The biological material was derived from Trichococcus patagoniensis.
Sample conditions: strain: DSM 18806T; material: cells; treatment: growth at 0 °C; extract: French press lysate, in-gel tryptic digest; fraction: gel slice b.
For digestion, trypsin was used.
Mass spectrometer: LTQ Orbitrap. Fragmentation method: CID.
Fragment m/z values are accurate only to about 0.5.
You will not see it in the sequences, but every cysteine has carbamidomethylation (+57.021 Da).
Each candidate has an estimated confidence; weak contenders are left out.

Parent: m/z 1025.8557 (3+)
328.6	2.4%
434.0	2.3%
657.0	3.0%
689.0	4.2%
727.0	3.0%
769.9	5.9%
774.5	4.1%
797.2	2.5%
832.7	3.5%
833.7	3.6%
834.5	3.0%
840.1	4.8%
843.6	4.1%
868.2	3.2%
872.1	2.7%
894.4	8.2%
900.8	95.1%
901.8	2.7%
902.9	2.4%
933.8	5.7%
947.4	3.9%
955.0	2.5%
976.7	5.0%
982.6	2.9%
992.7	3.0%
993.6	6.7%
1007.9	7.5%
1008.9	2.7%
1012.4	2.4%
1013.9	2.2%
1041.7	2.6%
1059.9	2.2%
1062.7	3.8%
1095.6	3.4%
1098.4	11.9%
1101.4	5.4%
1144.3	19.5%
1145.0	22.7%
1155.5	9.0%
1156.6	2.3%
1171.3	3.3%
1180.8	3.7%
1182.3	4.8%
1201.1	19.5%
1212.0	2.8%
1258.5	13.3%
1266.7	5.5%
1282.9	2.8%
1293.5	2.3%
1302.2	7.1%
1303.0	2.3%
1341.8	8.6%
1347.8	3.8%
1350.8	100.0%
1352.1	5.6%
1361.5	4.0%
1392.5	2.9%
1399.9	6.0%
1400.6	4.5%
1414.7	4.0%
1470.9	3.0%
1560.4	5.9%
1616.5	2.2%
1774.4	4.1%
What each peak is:
1414.7 y14
1101.4 y21²⁺
1145.0 y22²⁺ +S
1201.1 y23²⁺ +I
1258.5 y24²⁺ +D
1302.2 y25²⁺ +S
1350.8 y26²⁺ +P
900.8 y26³⁺
1155.5 y11-H2O
1341.8 y26-H2O²⁺
Potential peptides:
* EM[+15.9949]VPSDISNDEMIALALGNSVIKEGIEGK - high
Elemental formula: C130H219N33O48S2
Monoisotopic mass: 3074.5152 Da
Backbone bonds with an ion: 7 of 28
From protein: Leucine--tRNA ligase (leuS, A0A2T5IKM5)
Protein's organism: Trichococcus patagoniensis
Residues the ladder does not order: E1-V3, N9-L15, A16-K29